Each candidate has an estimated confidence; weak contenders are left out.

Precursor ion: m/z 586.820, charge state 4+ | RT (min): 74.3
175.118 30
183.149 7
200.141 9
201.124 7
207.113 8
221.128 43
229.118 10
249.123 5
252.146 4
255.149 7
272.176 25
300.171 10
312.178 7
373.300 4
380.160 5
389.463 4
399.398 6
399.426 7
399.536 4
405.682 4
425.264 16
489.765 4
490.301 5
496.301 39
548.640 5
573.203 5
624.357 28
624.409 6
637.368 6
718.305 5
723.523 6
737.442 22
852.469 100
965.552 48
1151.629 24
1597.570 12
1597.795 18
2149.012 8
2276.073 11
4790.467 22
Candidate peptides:
1) TFKIFNTNNLWIDLQALHR (99%)
Elemental formula: C109H166N30O28
Theoretical neutral mass: 2343.2488 Da
Matched intensity: 71%
Backbone bonds with an ion: 12 of 18
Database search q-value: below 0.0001
Protein match: UTP--glucose-1-phosphate uridylyltransferase (A0A3Q0KM39)
Organism: Schistosoma mansoni
Stretches of unproven order: T1-F2, K3-I4, N6-T7, N8-L10, I12-D13
Peaks accounted for: 852.469 (b7); 965.552 (y8); 221.128 (a2); 496.301 (y4); 175.118 (y1); 624.357 (y5); 272.176 (internal LW-28); 1151.629 (y9); 737.442 (y6); 425.264 (y3); 229.118 (internal ID); 300.171 (internal LW); 201.124 (internal ID-28); 312.178 (y2); 637.368 (b5); 490.301 (b4); 249.123 (b2)

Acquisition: Species: Schistosoma mansoni. The sample: material: esophageal fragment; time: adult, 45 days after mouse infection. The peptides come from proteins digested with trypsin.